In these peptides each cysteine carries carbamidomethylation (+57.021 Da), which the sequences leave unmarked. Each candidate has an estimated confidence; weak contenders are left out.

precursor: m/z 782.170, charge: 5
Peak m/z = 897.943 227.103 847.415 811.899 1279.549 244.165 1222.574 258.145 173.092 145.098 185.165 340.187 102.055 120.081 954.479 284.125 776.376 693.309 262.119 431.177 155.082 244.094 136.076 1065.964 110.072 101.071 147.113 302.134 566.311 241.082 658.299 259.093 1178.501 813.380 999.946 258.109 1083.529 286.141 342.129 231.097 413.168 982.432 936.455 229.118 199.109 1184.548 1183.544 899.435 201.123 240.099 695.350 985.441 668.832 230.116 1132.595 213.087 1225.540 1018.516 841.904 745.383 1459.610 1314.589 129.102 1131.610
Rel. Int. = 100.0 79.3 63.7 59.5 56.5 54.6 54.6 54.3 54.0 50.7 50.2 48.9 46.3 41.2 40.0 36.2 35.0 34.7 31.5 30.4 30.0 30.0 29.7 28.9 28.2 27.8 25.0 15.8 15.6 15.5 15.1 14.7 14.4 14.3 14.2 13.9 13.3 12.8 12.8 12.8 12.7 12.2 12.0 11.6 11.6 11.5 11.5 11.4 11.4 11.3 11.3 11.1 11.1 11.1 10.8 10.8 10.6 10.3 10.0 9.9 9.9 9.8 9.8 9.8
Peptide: ATEEPEDVRSEAALDQEQITAAYSVEHNQLEAHPK via the M+1 peak (possible, 45%); else ATEEPEDVRSEAALDQEQ[Deamidated]ITAAYSVEHNQLEAHPK (unlikely, 30%); else ATEEPEDVRSEAALDQ[Deamidated]EQITAAYSVEHNQLEAHPK (unlikely, 15%)
Organism: Homo sapiens
Precursor neutral mass: 3905.814 Da (M+1 peak)
Matched peaks (first sequence): 897.943 = y16^2, 227.103 = int(EP), 847.415 = y15^2, 811.899 = y14^2, 244.165 = y2, 173.092 = b2, 145.098 = a2, 102.055 = imm E, 954.479 = y17^2, 284.125 = b3-H2O, 776.376 = y13^2, 693.309 = b13^2, 431.177 = b4, 155.082 = b2-H2O, 244.094 = int(DQ), 136.076 = imm Y, 110.072 = imm H, 101.071 = imm Q, 147.113 = y1, 302.134 = b3, 241.082 = int(EE-H2O), 259.093 = int(EE), 999.946 = b18^2, 258.109 = int(QE), 342.129 = int(PED), 231.097 = int(TE), 413.168 = b4-H2O, 229.118 = int(LD), 199.109 = int(EP-CO), 201.123 = int(LD-CO), 240.099 = int(QE-H2O), 213.087 = int(TE-H2O), 1225.540 = b11-H2O, 1018.516 = y18^2, 1314.589 = b12, 129.102 = y1-H2O

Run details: Species sampled: Homo sapiens. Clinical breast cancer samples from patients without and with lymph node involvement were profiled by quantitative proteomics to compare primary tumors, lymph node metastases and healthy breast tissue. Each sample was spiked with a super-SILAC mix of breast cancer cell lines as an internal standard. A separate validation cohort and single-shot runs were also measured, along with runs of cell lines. Recorded for this sample: strain: MCF7; material: cell line. Peptides were generated by digestion with trypsin. The technique used to fragment the peptides was HCD.